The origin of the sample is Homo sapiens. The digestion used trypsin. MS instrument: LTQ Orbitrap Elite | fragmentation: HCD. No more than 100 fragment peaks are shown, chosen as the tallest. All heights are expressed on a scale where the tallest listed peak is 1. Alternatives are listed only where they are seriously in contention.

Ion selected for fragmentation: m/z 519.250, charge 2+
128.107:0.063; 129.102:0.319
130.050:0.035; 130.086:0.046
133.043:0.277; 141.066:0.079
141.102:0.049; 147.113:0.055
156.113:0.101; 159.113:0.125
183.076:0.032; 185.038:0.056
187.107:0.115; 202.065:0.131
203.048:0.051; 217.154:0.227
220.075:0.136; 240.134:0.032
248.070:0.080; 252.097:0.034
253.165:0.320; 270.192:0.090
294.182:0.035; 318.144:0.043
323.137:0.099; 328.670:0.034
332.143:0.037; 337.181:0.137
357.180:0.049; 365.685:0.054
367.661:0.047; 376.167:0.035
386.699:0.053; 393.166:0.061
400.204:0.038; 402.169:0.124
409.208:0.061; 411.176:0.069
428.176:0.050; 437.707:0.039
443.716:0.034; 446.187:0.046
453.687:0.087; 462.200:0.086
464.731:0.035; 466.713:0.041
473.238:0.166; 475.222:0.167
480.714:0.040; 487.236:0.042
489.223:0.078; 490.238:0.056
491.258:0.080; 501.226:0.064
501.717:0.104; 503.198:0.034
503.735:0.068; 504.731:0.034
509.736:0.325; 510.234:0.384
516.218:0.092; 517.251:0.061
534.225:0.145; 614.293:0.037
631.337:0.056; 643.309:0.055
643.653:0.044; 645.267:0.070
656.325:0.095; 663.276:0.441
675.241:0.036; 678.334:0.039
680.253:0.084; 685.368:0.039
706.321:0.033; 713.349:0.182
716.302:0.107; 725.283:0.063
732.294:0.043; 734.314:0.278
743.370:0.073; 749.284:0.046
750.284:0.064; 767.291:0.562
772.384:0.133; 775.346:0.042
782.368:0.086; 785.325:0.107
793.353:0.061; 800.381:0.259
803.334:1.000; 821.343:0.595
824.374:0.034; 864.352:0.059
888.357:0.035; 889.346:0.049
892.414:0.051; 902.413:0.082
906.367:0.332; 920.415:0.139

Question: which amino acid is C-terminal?
Valine, i.e. V.

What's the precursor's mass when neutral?
1036.485 Da [(m/z − 1.00728) × 2].

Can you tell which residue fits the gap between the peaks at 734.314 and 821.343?
That is a gap of 87.029, so it matches serine (S) (residue mass 87.032).

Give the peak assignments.
803.334 [b8-H2O], 821.343 [b8], 663.276 [b6], 734.314 [b7], 133.043 [immonium C(cam)], 217.154 [y2], 920.415 [b9], 402.169 [b8-H2O 2+], 716.302 [b7-H2O], 323.137 [b6-H2O 2+], 516.218 [b5-H2O], 902.413 [b9-H2O], 645.267 [b6-H2O], 411.176 [b8 2+], 793.353 [a8], 892.414 [a9], 367.661 [b7 2+], 332.143 [b6 2+], 376.167 [b3], 706.321 [a7]

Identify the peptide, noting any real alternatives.
1) KC(cam)SGTEASVV [99%]

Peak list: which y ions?
y2.

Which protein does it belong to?
Plasminogen (PLG, P00747), residues 453 to 462.

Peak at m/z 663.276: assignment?
For m/z 663.276, the assignment is b6: the first 6 residues (KCSGTE), charge 1+.